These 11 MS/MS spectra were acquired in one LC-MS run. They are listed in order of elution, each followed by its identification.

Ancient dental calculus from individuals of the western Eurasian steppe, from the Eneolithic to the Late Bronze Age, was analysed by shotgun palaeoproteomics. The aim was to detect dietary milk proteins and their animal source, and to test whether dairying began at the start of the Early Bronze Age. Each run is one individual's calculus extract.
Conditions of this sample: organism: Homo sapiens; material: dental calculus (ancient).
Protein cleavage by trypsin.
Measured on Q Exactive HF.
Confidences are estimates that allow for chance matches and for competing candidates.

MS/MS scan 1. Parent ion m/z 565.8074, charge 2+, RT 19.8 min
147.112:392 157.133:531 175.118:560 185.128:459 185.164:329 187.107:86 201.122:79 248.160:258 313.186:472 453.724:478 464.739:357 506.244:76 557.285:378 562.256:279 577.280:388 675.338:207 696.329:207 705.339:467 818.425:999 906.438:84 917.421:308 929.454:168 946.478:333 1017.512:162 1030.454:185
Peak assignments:
  147.112 y1
  157.133 a2
  185.128 b2
  248.160 y2
  313.186 b3
  464.739 y8-H2O++
  506.244 y4
  577.280 y5
  705.339 y6
  818.425 y7
  929.454 y8-NH3
  946.478 y8
  1017.512 y9
Leading candidate: LAQLQAEETK (prob. 0.99)

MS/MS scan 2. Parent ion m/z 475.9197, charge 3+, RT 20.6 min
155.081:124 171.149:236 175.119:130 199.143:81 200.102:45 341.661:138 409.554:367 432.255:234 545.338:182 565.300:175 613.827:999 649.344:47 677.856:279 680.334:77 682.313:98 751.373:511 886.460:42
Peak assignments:
  175.119 y1
  200.102 b3
  409.554 y11+++
  432.255 y4
  545.338 y5
  565.300 y10++
  613.827 y11++
  649.344 y12++
  677.856 y13++
  682.313 PSRPED internal
  886.460 y8
Leading candidate: AGAPSRPEDIGVTR (prob. 0.99)

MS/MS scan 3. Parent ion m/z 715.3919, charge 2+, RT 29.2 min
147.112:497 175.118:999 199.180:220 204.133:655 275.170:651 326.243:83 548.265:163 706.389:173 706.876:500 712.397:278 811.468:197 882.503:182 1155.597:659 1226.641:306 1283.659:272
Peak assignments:
  147.112 y1
  204.133 y2
  275.170 y3
  548.265 y6
  706.876 p-NH3++
  712.397 b6
  811.468 b7
  882.503 b8
  1155.597 b11
  1226.641 b12
  1283.659 b13
Leading candidate: RAELIEVAGSEAGK (prob. 0.90)

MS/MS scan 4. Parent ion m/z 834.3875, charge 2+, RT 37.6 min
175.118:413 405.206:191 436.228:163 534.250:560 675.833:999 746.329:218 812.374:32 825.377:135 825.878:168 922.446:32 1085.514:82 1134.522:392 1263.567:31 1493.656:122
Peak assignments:
  175.118 y1
  405.206 y3
  534.250 y4
  675.833 y11++
  746.329 y6
  825.377 p-H2O++
  825.878 p-NH3++
  922.446 b8
  1085.514 y9-NH3
  1134.522 b10
  1263.567 b11
  1493.656 b13
Leading candidate: AMDTFSLRPDETER (prob. 0.90)

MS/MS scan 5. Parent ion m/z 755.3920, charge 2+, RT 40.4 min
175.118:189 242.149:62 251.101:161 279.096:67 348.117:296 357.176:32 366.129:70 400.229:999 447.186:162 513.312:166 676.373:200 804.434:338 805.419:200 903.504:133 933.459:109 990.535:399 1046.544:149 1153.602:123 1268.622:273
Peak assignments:
  175.118 y1
  242.149 b3
  251.101 YS internal
  279.096 DY internal
  348.117 DYS-H2O internal
  357.176 b4
  366.129 DYS internal
  400.229 y3
  513.312 y4
  676.373 y5
  804.434 y6
  903.504 y7
  990.535 y8
  1153.602 y9
  1268.622 y10
Leading candidate: AAVDYSVQYIPQR (prob. 0.99)

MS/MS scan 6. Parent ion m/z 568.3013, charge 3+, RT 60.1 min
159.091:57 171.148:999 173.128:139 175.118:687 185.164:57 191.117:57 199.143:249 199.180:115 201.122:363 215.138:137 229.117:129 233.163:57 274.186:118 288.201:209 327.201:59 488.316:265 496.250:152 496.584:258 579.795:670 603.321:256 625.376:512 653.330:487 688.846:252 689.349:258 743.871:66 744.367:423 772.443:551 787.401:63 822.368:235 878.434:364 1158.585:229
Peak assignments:
  171.148 a2
  173.128 TV-CO internal
  175.118 y1
  199.143 b2
  201.122 TV internal
  288.201 y2
  327.201 b3
  488.316 y4
  579.795 y10++
  625.376 y5
  653.330 y11++
  688.846 y12++
  689.349 y12++ M+1
  743.871 y13-H2O++
  744.367 y13-NH3++
  772.443 y6
  1158.585 y10
Leading candidate: VVQAFGDDVFHTVIR (prob. 0.99)

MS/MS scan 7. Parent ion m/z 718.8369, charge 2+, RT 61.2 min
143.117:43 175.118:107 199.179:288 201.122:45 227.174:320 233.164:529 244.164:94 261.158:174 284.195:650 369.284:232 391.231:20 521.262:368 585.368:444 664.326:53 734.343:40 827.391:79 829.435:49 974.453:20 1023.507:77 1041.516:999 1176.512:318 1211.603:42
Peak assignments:
  233.164 a2
  244.164 y2
  261.158 b2
  391.231 y3
  664.326 y6
  827.391 y7
  974.453 y8
  1176.512 y10
Leading candidate: FLSDFYSGEFPK (prob. 0.90)

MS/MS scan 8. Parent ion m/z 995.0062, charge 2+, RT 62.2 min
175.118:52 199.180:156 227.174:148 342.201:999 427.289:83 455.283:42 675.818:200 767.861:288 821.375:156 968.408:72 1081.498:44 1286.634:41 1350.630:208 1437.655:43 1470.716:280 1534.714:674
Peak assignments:
  175.118 y1
  199.180 a2
  227.174 b2
  342.201 b3
  427.289 a4
  455.283 b4
  675.818 y12++
  767.861 y14++
  821.375 y7
  968.408 y8
  1081.498 y9
  1286.634 y12-CH4SO
  1350.630 y12
  1437.655 y13
  1470.716 y14-CH4SO
  1534.714 y14
Leading candidate: IIDLPSPTALM[Oxidation]GPEAYER (prob. 0.99)

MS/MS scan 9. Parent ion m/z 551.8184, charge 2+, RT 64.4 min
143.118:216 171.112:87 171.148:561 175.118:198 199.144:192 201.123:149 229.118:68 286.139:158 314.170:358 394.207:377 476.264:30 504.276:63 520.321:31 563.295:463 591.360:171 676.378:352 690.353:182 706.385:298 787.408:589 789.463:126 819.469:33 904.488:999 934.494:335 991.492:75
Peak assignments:
  171.148 a2
  175.118 y1
  199.144 b2
  201.123 LS internal
  229.118 DL internal
  314.170 b3
  476.264 y4
  563.295 y5
  676.378 y6
  789.463 y7
  904.488 y8
Leading candidate: VVDLLSAMVR (prob. 0.99)
Apparently also in the isolation window: GLDLDAFVVR, charge 2, m/z 552.81; its peaks: b2 171.112, b3 286.139, y4 520.321, y5 591.360, y6 706.385, y7 819.469, y8 934.494

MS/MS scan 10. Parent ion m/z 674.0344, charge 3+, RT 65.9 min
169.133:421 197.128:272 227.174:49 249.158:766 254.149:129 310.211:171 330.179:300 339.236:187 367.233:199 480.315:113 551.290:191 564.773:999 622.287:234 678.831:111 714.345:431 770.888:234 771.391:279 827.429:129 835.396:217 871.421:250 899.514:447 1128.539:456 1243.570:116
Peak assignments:
  169.133 PV-CO internal
  197.128 PV internal
  227.174 LL internal
  254.149 GPV internal
  310.211 PVL internal
  339.236 a4
  367.233 b4
  480.315 b5
  551.290 y5
  564.773 y10++
  622.287 y11++
  678.831 y12++
  714.345 y13++
  770.888 y14++
  771.391 y14++ M+1
  827.429 y15++
  1128.539 y10
  1243.570 y11
Leading candidate: IGPVLLAIDPEDHVTFAGR (prob. 0.90)

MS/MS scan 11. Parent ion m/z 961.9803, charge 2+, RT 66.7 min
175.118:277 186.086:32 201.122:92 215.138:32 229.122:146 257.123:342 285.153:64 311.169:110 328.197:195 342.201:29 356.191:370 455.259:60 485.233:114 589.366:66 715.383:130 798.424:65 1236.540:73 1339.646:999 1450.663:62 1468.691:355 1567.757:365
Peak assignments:
  175.118 y1
  186.086 b3
  201.122 TV internal
  215.138 TI internal
  257.123 b4
  285.153 GGAV internal
  328.197 a5
  356.191 b5
  455.259 b6
  589.366 y5
  1339.646 y11
  1468.691 y12
  1567.757 y13
Leading candidate: AGGAVVEPDEFFDTITVR (prob. 0.90)